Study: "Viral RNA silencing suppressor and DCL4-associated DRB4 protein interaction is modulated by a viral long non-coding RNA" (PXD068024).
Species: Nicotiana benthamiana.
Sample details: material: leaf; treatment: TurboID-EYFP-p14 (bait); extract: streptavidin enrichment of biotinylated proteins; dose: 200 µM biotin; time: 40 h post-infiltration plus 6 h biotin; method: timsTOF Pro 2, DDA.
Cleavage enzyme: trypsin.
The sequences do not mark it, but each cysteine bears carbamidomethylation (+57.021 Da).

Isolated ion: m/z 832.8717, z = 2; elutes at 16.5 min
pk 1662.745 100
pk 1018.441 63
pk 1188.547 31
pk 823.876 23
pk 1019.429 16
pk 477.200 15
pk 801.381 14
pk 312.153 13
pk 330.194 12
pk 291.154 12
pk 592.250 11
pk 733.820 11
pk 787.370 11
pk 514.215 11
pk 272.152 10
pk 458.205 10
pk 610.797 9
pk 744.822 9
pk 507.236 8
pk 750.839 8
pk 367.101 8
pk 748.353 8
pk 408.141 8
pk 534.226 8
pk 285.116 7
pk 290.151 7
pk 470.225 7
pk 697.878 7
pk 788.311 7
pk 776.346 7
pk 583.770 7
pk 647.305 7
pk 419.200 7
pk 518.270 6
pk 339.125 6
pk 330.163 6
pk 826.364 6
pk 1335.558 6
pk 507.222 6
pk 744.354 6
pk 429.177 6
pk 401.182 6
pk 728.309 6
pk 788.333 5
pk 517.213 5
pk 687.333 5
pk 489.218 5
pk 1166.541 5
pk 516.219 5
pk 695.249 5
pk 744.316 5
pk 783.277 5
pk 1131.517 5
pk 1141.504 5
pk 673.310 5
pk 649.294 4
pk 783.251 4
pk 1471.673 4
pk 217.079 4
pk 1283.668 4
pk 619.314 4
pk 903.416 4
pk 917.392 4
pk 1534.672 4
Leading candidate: ISEM[Oxidation]GITEDEYYAK [99%]
Chemical formula: C72H109N15O28S
Calculated monoisotopic mass: 1663.7287 Da
Error: +0.1 ppm
Matched intensity: 34%
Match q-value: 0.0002
Observed mass: 1663.729 Da
Matched peaks:
y5+	673.310
y6+	788.333
y7+	917.392
y8+	1018.441
y9+	1131.517
y10+	1188.547
y11+	1335.558
b3+	330.163
b4+	477.200
b5+	534.226
b6+	647.305
b7+	748.353
b3-H2O+	312.153
b5-CH4SO+	470.225
b5-H2O+	516.219
a6+	619.314
precursor-H2O++	823.876
internal-DEY	408.141